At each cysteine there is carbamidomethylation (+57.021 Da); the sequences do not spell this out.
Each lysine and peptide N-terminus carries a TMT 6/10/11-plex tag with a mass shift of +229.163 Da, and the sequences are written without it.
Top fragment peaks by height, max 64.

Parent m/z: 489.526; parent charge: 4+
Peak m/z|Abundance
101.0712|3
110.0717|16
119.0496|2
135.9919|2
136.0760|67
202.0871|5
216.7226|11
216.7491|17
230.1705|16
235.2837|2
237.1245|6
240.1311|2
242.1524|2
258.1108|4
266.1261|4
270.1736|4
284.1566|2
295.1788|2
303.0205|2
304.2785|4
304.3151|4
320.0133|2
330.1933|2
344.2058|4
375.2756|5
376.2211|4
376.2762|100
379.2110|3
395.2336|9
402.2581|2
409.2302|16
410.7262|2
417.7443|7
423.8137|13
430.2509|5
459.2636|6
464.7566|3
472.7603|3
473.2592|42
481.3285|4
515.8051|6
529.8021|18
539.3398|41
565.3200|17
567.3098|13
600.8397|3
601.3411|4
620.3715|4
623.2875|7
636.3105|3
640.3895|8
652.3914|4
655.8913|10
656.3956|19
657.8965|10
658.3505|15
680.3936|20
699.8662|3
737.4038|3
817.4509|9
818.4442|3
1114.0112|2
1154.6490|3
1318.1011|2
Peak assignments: 376.2762 y_1, 136.0760 Imm-Y, 473.2592 b_6^2+, 539.3398 y_2, 680.3936 b_4, 529.8021 b_7^2+, 565.3200 b_8^2+, 110.0717 Imm-H, 230.1705 cleaved tag, 409.2302 b_5^2+, 658.3505 b_10^2+, 567.3098 b_3, 817.4509 b_5, 640.3895 y_3, 430.2509 b_2, 601.3411 b_9^2+ isotope, 270.1736 y_2^2+, 266.1261 HQ internal, 258.1108 AAD internal, 600.8397 b_9^2+, 101.0712 Imm-Q, 737.4038 y_4-H2O, 699.8662 b_11-H2O^2+, 379.2110 LHQ internal, 242.1524 QL internal, 284.1566 b_3^2+, 402.2581 a_2
Proposed peptides: {"AQ[+0.9840]HLHQLAADTYK": "98%"}
Mods: deamidation on Q2
Monoisotopic mass: 1954.0678 Da
Matched intensity: 69%
Bond coverage: 11 of 12
Taxon: Rattus norvegicus
Stretches of unproven order: A1-Q2

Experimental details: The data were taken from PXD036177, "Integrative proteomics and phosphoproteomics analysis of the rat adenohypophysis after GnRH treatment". This sample is of Rattus norvegicus origin. Conditions of this sample: material: adenohypophysis; multiplexed conditions: negative control and GnRH (gonadorelin) treated. The digest was prepared with trypsin. Instrument: Q Exactive HF; fragmentation: HCD.